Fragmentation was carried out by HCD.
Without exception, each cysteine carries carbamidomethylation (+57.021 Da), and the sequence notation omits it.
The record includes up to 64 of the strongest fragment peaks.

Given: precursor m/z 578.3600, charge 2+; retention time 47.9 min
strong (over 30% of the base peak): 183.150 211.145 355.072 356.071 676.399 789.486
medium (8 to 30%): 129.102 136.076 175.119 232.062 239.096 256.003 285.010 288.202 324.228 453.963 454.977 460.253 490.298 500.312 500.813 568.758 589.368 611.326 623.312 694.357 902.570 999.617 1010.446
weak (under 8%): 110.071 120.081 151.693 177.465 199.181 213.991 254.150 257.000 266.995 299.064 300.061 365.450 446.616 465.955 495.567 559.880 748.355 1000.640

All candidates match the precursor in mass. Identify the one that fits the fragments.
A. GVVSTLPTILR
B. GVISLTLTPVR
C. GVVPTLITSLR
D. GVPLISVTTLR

Which one? D, GVPLISVTTLR. The number of matched b and y ions is 4 for A, 3 for B, 5 for C and 10 for D.

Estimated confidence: confident, 99%
Peaks accounted for: a2 129.102 | y1 175.119 | b3 254.150 | y2 288.202 | internal-PLI 324.228 | y4 490.298 | y9 2+ 500.312 | y5 589.368 | y6 676.399 | y7 789.486 | y8 902.570 | y9 999.617